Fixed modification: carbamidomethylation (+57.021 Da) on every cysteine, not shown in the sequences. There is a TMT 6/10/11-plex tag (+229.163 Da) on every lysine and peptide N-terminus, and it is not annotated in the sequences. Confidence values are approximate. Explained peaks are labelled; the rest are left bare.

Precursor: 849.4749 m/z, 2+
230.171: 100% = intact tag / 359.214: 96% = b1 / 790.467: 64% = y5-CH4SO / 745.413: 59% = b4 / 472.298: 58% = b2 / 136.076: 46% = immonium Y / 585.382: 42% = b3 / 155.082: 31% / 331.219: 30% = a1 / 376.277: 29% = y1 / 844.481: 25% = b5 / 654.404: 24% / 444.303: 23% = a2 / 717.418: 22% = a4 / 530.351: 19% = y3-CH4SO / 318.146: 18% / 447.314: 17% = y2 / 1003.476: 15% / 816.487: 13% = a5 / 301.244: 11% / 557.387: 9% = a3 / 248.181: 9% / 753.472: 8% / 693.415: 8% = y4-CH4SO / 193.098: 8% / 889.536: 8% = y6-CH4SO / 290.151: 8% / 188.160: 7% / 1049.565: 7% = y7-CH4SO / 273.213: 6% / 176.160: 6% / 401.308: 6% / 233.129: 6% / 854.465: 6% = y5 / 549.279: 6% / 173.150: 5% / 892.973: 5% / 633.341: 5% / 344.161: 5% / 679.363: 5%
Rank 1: EIICVPYM[Oxidation]AK
Conf.: tentative, 50%
Other possibilities: ELICVPYM[Oxidation]AK [tentative, 50%]

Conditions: Sample source (organism): Mus musculus. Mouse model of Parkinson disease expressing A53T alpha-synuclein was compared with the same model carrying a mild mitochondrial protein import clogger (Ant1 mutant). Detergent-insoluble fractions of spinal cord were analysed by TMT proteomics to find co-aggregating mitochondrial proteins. Experimental condition: material: spinal cord, Triton X-100 insoluble fraction; extract: 0.5% Triton X-100 insoluble fraction. Protease used: trypsin. Spectrometer: Orbitrap Fusion Lumos.